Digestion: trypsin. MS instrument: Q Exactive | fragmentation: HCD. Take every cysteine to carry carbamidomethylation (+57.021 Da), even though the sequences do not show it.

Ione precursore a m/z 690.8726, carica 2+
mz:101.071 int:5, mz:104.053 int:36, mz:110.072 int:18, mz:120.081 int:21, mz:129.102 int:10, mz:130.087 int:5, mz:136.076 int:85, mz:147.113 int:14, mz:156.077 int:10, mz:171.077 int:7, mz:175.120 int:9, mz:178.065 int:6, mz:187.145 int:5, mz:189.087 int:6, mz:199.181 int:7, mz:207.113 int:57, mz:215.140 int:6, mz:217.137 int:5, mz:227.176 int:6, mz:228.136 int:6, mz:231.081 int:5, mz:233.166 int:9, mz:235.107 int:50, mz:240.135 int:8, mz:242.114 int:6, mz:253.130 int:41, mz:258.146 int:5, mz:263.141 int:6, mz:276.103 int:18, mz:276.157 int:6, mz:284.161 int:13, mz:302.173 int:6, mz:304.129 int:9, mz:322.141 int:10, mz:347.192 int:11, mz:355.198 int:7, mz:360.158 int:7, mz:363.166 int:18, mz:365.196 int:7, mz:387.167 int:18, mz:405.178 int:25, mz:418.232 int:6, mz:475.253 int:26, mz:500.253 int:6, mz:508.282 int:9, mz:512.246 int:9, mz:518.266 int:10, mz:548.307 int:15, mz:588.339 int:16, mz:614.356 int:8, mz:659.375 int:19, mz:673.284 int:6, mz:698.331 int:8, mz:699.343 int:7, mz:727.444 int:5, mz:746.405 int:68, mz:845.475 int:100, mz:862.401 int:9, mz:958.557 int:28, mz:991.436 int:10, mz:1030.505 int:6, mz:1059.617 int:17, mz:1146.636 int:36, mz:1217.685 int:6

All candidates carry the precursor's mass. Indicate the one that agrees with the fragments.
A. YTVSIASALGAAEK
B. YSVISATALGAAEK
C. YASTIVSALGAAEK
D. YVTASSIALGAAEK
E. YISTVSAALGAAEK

Candidate C. In terms of matched b and y ions, the counts are 9 for A, 8 for B, 15 for C, 9 for D and 8 for E.

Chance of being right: 0.99
Matched peaks:
129.10,y1-H2O
130.09,y1-NH3
136.08,immonium Y
147.11,y1
171.08,int. ST-H2O
187.15,int. TI-CO
189.09,int. ST
207.11,a2
215.14,int. TI
235.11,b2
258.15,y2-H2O
276.16,y2
284.16,int. STI-H2O
302.17,int. STI
304.13,b3-H2O
322.14,b3
347.19,y3
365.20,y8-NH3++
405.18,b4-H2O
418.23,y4
475.25,y5
518.27,b5-H2O
588.34,y6
659.38,y7
746.41,y8
845.48,y9
958.56,y10
1059.62,y11
1146.64,y12
1217.69,y13